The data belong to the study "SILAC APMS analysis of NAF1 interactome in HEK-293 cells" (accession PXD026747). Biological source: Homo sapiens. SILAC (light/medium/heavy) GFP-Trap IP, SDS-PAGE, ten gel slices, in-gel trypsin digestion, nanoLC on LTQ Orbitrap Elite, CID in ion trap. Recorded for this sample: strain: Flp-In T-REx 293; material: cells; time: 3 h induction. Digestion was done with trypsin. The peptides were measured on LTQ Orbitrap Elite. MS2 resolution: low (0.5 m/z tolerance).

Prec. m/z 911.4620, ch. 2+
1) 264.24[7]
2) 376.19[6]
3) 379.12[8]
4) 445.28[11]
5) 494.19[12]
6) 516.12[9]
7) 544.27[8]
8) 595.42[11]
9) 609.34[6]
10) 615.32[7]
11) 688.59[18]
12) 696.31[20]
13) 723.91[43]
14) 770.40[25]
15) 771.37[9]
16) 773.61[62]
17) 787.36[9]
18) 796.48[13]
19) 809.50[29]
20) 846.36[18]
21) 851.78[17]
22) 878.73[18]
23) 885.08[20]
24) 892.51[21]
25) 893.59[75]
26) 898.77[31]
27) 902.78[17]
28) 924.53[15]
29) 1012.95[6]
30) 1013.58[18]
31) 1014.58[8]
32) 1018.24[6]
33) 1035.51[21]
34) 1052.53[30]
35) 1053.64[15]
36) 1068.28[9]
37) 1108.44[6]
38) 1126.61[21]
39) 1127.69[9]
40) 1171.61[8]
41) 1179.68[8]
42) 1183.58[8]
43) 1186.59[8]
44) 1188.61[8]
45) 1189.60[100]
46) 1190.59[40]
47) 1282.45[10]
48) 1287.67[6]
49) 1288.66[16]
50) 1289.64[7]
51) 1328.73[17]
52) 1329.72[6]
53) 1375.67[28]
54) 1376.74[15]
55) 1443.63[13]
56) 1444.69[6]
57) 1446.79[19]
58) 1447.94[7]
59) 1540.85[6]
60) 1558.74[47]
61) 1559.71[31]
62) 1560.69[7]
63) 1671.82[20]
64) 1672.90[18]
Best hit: IYVASVHQDLSDDDIK(+4) 0.99
Molecular formula: C79H120[2H]4N20O29 | Monoisotopic mass: 1820.9094 Da | Mass error: +0.0 ppm | Explained intensity: 71% | Backbone bonds with an ion: 14 of 15 | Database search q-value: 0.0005 | Taxon: Homo sapiens | Measured neutral mass: 1820.909 Da | Residues the ladder does not order: I1-Y2
Annotated peaks:
  264.24 y2
  376.19 b3
  494.19 y4
  595.42 y10²⁺
  609.34 y5
  615.32 b6-H2O
  688.59 y12²⁺
  696.31 y6
  723.91 y13²⁺
  770.40 b7
  771.37 b7 13C
  773.61 y14²⁺
  809.50 y7
  902.78 precursor-H2O²⁺
  924.53 y8
  1013.58 b9
  1014.58 b9 13C
  1035.51 y9-NH3
  1052.53 y9
  1053.64 y9 13C
  1126.61 b10
  1127.69 b10 13C
  1171.61 y10-H2O
  1189.60 y10
  1190.59 y10 13C
  1288.66 y11
  1289.64 y11 13C
  1328.73 b12
  1329.72 b12 13C
  1375.67 y12
  1376.74 y12 13C
  1443.63 b13
  1444.69 b13 13C
  1446.79 y13
  1447.94 y13 13C
  1540.85 b14-H2O
  1558.74 b14
  1559.71 b14 13C
  1671.82 b15
  1672.90 b15 13C